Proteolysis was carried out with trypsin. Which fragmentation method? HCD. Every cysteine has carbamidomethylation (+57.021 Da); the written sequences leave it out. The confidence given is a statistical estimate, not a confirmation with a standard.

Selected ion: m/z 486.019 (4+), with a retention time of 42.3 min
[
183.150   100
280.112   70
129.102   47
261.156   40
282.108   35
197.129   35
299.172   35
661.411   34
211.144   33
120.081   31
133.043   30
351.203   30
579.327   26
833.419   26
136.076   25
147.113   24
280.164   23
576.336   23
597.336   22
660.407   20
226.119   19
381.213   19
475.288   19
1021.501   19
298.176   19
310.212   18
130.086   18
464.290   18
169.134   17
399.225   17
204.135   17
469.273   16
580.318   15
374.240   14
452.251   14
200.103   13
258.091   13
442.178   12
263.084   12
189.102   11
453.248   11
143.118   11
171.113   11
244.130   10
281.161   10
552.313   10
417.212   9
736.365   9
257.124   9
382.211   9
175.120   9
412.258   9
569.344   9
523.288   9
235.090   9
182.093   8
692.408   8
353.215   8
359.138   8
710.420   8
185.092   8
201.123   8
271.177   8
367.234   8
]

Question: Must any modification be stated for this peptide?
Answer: No modification to report.

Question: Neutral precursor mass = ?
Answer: It is 1940.047 Da, since (m/z − 1.00728) × 4 gives that value.

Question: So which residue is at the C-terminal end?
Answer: K, that is, lysine.

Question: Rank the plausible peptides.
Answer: QAVLGAGLPISTPCTTINK
ID confidence: 99%

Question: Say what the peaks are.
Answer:
129.102 y1-H2O
261.156 y2
299.172 b3
133.043 imm. C(cam)
579.327 b7-H2O
833.419 y7
147.113 y1
280.164 internal-PIS-H2O
576.336 y5
597.336 b7
475.288 y4
1021.501 y9
298.176 internal-PIS
130.086 y1-NH3
399.225 internal-PIST
469.273 b5
374.240 y3
452.251 b5-NH3
200.103 b2
244.130 y2-NH3
281.161 b3-H2O
417.212 y7++
736.365 y6
412.258 b4
569.344 a7
523.288 b6-NH3
182.093 b2-H2O
692.408 b8-H2O
359.138 internal-TPC
710.420 b8
271.177 a3

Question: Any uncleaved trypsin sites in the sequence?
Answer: There are none.

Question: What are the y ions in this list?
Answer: y1, y2, y3, y4, y5, y6, y7 and y9.